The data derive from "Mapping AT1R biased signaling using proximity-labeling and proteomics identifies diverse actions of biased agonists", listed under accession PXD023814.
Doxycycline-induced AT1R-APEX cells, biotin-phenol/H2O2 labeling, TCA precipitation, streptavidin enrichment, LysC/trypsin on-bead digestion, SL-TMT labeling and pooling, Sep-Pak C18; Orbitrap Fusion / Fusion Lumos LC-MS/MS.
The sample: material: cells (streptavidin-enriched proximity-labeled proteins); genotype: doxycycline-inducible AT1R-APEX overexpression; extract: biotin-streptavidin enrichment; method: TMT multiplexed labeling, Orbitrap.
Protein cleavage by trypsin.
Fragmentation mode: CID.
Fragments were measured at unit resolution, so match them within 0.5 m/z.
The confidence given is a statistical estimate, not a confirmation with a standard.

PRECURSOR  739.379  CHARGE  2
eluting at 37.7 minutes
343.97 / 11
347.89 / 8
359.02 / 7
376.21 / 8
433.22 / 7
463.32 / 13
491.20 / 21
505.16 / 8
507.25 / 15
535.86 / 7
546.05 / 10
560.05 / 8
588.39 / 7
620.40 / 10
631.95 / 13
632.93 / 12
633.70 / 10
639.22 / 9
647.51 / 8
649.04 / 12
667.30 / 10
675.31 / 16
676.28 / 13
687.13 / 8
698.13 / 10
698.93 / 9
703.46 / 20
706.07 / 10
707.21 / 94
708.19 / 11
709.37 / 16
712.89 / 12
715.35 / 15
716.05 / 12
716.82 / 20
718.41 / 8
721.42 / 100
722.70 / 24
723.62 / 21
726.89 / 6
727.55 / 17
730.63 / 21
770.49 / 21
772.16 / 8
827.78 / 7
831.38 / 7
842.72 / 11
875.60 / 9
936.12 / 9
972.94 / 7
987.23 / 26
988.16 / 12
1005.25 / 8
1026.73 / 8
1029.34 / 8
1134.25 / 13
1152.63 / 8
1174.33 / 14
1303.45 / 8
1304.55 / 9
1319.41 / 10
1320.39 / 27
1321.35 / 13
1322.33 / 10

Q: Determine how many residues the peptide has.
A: Number of residues: 10.

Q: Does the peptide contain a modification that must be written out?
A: Yes, the peptide carries a TMT 6/10/11-plex tag on the N-terminus.

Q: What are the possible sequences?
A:
- [+229.1629]-NFPQLSEEER (firm)

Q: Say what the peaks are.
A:
y8	987.23
b2	491.20
b8	1174.33
y5-NH3	631.95
y9	1134.25
y5	649.04
y8 isotope	988.16
b4	716.05
b1	343.97
b4-H2O	698.13
b9	1303.45
a3	560.05
y3	433.22

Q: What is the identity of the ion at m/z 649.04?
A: The m/z 649.04 peak is y5, meaning the last 5 residues (SEEER), charge 1+.